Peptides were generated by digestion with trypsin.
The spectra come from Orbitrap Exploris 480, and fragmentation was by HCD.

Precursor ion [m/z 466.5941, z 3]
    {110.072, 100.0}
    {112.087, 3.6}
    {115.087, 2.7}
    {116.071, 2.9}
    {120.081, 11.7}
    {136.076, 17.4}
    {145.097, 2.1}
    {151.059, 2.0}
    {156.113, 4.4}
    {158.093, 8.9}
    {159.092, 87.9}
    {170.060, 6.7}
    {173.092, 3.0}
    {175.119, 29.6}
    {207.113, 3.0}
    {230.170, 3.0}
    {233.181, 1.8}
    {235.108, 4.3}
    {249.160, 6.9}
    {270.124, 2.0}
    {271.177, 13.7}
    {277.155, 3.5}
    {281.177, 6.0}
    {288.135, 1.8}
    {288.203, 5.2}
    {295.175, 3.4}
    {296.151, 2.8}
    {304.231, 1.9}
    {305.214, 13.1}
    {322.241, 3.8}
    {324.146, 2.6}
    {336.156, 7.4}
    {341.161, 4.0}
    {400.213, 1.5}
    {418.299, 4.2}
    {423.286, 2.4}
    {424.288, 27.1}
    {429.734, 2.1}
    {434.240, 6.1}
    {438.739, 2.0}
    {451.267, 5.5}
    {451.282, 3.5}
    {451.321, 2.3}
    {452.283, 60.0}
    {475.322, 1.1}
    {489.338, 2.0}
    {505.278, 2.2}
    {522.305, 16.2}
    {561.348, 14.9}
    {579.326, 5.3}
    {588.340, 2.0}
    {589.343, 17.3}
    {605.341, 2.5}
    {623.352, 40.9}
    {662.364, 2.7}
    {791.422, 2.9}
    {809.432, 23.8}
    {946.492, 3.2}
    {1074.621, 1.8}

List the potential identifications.
[+304.2071]-FHWTAYLR
Confidence: high

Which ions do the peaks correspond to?
175.119	y1
288.203	y2
451.267	y3
522.305	y4
623.352	y5
809.432	y6
946.492	y7
452.283	b1
589.343	b2
295.175	b2(2+)
438.739	b4(2+)
158.093	y1-NH3
271.177	y2-NH3
434.240	y3-NH3
505.278	y4-NH3
605.341	y5-H2O
791.422	y6-H2O
429.734	b4-H2O(2+)
424.288	a1
561.348	a2
145.097	internal TA-CO
173.092	internal TA
207.113	internal AY-CO
235.108	internal AY
249.160	internal YL-CO
270.124	internal WT-H2O
277.155	internal YL
288.135	internal WT
296.151	internal HW-CO
324.146	internal HW
336.156	internal TAY
110.072	imm. H
112.087	imm. R-NH3
120.081	imm. F
136.076	imm. Y
159.092	imm. W
305.214	intact tag

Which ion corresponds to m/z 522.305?
The signal at m/z 522.305 corresponds to y4, namely the last 4 residues (AYLR), charge 1+.

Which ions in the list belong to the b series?
b1, b2 and b4.

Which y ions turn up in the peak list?
y1, y2, y3, y4, y5, y6 and y7.

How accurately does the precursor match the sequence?
Calculation gives m/z 466.5932, hence an error of +2.0 ppm.